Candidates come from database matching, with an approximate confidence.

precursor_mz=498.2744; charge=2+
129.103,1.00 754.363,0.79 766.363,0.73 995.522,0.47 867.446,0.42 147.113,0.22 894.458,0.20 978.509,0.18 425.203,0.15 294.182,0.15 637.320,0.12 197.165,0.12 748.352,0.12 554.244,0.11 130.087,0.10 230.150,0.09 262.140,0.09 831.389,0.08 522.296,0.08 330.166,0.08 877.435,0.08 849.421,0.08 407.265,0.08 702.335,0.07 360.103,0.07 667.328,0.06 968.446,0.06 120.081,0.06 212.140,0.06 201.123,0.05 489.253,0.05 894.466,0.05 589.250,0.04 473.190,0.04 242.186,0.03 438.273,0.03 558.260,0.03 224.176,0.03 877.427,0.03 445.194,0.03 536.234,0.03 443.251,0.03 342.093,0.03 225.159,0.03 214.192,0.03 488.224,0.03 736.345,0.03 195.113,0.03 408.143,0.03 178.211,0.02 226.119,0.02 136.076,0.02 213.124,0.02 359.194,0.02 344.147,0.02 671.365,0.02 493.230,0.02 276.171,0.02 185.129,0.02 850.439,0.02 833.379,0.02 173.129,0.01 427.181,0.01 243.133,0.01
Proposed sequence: KISIEYDK (confidence 0.99)
Elemental formula: C45H74N10O15
Precursor mass error: +0.7 ppm
Explained intensity: 48%
Backbone bonds with an ion: 7 of 7
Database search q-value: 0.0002
Protein match: Protein claret segregational-like (LOC113506225, A0A7E5WVL1)
Protein positions: 241-248
Protein's organism: Trichoplusia ni
Measured neutral mass: 994.534 Da
Interpreted peaks: y1-H2O at 129.103; y1-NH3 at 130.087; Y immonium at 136.076; y1 at 147.113; a2 at 214.192; b2-H2O at 224.176; b2-NH3 at 225.159; b2 at 242.186; y2 at 262.140; int(SIE) at 330.166; b6-NH3++ at 359.194; int(EYD) at 408.143; y3 at 425.203; int(ISIE) at 443.251; int(SIEY) at 493.230; y4-H2O at 536.234; y4 at 554.244; y5 at 667.328; y6-H2O at 736.345; y6 at 754.363; y7 at 867.446

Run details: Organisms in this study: Spodoptera frugiperda and Trichoplusia ni. Experimental condition: strain: High Five; material: cells; extract: tryptic peptides, high pH reversed-phase prefractionated; method: MaxQuant Andromeda peak list, HCD FTMS. Digest: trypsin. Peaks come from MaxQuant's processed lists, in which most multiply charged fragments are given as 1+.